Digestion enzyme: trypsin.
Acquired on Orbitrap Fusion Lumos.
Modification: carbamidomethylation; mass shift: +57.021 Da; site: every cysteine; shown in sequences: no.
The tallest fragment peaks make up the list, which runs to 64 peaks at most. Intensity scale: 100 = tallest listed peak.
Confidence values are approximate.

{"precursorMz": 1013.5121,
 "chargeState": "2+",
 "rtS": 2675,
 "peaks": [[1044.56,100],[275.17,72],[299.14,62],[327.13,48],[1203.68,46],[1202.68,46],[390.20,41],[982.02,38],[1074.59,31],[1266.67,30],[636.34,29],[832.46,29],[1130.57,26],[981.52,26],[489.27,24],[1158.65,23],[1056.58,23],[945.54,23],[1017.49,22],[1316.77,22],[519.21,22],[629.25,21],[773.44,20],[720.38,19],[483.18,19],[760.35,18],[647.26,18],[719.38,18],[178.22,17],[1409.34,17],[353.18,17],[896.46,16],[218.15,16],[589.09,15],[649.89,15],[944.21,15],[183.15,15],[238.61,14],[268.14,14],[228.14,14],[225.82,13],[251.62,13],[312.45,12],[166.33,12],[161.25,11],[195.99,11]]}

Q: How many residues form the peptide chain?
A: The peptide is 19 residues long.

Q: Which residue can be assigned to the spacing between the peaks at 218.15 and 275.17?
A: gap=57.02; residue=glycine (G); residue mass=57.02

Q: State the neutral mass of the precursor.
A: M = (m/z − 1.00728) × 2 = 2025.010 Da.

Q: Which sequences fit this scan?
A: SGASDTQIKELLM[Oxidation]FVDGAK
How sure: confident

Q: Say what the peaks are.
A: y2 = 218.15, y3 = 275.17, y4 = 390.20, y5 = 489.27, b6 = 519.21, b7-H2O = 629.25, y6 = 636.34, b7 = 647.26, y7-CH4SO = 719.38, b8 = 760.35, y8-CH4SO = 832.46, y8 = 896.46, y9-CH4SO = 945.54, b10 = 1017.49, y10-CH4SO = 1074.59, b11 = 1130.57, y11-CH4SO = 1202.68, y11-CH4SO iso1 = 1203.68, y11 = 1266.67

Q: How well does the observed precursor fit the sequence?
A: The m/z calculates to 1013.5117, so the error is +0.4 ppm.

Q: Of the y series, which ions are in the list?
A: y2, y3, y4, y5, y6, y8 and y11.

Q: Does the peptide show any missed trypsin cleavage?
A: No cut occurred after K9, so the count is 1.